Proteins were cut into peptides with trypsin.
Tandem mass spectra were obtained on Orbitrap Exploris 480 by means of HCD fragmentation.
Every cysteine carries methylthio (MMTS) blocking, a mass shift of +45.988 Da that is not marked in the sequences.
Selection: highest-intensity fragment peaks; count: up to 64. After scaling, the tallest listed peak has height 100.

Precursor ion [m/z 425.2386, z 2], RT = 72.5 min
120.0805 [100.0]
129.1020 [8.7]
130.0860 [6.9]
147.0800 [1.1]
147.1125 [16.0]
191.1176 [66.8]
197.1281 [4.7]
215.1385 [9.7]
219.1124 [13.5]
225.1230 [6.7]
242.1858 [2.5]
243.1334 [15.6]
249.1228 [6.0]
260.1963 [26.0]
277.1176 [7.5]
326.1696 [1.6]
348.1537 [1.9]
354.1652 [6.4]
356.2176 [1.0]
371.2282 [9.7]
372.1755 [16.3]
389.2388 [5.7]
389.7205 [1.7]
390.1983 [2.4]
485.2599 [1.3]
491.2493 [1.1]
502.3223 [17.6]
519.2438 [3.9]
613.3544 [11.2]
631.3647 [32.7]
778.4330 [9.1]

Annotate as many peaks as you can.
120.0805 F immonium | 129.1020 y1-H2O | 130.0860 y1-NH3 | 147.1125 y1 | 191.1176 a2 | 215.1385 int EL-CO | 219.1124 b2 | 225.1230 int EL-H2O | 242.1858 y2-H2O | 243.1334 int EL | 249.1228 int FE-CO | 260.1963 y2 | 277.1176 int FE | 348.1537 b3 | 354.1652 int ELE-H2O | 356.2176 int LEI | 371.2282 y3-H2O | 372.1755 int ELE | 389.2388 y3 | 389.7205 y6²⁺ | 390.1983 int FEL | 485.2599 int ELEI | 502.3223 y4 | 519.2438 int FELE | 613.3544 y5-H2O | 631.3647 y5 | 778.4330 y6

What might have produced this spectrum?
1. AFELEIK, 0.99

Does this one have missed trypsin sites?
No.